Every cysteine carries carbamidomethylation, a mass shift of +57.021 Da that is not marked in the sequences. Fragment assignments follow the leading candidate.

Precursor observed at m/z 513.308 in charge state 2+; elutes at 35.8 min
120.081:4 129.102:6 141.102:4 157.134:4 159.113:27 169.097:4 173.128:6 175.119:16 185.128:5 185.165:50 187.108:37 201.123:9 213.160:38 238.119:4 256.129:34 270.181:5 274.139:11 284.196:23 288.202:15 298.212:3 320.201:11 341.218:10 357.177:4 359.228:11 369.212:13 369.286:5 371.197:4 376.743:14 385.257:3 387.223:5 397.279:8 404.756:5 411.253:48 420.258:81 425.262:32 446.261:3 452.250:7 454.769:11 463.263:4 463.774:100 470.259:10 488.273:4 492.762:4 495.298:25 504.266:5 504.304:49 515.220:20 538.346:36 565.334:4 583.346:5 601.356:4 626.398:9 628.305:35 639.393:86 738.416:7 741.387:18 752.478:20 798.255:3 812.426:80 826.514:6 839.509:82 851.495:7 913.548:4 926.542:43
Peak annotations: y1 +R (175.119), y2 +L (288.202), y3 +H (425.262), y4 +L (538.346), y5 +T (639.393), y5²⁺ (320.201), y6 +L (752.478), y6²⁺ (376.743), y7 +S (839.509), y7²⁺ (420.258), y8 +S (926.542), y8²⁺ (463.774), b2 +VS (187.108), b3 +S (274.139), b4 +L (387.223), b5 +T (488.273), b6 +L (601.356), b7 +H (738.416), b8 +L (851.495), y7-H2O²⁺ (411.253), y8-H2O²⁺ (454.769), b2-H2O (169.097), b3-H2O (256.129), b4-H2O (369.212), b5-H2O (470.259), b6-H2O (583.346), a2 (159.113), a4 (359.228), precursor-H2O²⁺ (504.304)
Top candidate: VSSLTLHLR, 99%
Modifications: none
Elemental formula: C45H80N14O13
Theoretical neutral mass: 1024.6029 Da
Explained intensity: 66%
Bond coverage: 8 of 8
Probably co-isolated: ISTVIQPLR [z=2] - b2 (201.123), y3 (385.257), y5 (626.398), y7 (826.514), y8 (913.548)

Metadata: The sample: run type: standard. Fragmentation technique: HCD. The sample consists of synthetic peptides.